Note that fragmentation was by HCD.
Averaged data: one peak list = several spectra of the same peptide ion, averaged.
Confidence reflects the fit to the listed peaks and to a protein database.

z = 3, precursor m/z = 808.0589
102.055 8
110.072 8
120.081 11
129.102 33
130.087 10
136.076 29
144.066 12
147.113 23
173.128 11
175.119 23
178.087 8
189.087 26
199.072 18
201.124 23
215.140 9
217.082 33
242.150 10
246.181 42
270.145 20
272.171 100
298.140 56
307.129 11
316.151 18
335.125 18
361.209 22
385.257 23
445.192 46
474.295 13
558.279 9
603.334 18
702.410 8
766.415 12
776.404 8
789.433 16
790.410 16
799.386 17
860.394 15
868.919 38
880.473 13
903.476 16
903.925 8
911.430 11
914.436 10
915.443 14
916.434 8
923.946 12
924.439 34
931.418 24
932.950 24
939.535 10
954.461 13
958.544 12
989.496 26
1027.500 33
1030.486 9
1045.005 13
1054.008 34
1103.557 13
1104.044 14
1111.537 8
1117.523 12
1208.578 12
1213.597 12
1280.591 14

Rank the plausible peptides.
- DTVEIQGEVDKDW(kyn)NSVEIDVK (99%)

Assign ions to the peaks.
{"y1": 147.11, "y2": 246.18, "y3": 361.21, "y4": 474.30, "y5": 603.33, "y6": 702.41, "y7": 789.43, "y8": 903.48, "y10": 1208.58, "y15 2+": 868.92, "y16 2+": 932.95, "y17 2+": 989.50, "y18 2+": 1054.01, "y19 2+": 1103.56, "b2": 217.08, "b3": 316.15, "b4": 445.19, "b5": 558.28, "y1-H2O": 129.10, "y1-NH3": 130.09, "y16-H2O 2+": 923.95, "y16-NH3 2+": 924.44, "y18-H2O 2+": 1045.01, "b2-H2O": 199.07, "b3-H2O": 298.14, "a2": 189.09, "int(TV-CO)": 173.13, "int(TV)": 201.12, "int(IQ)": 242.15, "immonium E": 102.06, "y19 2+ iso1": 1104.04}

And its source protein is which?
Protein YgiW (ygiW, P0ADU5), residues 103 to 123.

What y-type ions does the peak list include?
y1, y2, y3, y4, y5, y6, y7, y8, y10, y15, y16, y17, y18 and y19.

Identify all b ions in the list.
b2, b3, b4 and b5.